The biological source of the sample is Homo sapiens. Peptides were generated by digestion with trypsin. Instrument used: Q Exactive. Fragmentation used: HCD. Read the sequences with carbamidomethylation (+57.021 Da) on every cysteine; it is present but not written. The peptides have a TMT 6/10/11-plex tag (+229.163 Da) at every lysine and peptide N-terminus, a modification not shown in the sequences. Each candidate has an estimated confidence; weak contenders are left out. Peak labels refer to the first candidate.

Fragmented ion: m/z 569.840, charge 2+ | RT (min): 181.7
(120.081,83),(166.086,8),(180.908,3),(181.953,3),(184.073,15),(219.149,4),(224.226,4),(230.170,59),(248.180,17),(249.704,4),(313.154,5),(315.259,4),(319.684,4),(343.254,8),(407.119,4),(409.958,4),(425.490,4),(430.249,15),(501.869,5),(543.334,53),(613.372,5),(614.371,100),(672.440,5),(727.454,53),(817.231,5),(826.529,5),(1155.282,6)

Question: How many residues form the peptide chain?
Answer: Number of residues: 8.

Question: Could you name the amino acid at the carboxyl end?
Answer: F (phenylalanine).

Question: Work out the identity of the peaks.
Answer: 166.086 [y1], 313.154 [y2], 430.249 [b2], 543.334 [b3], 614.371 [b4], 727.454 [b5], 826.529 [b6], 120.081 [immonium F], 230.170 [intact tag]

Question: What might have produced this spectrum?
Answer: {"EALAIVFF": 0.99}

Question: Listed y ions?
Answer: y1 and y2.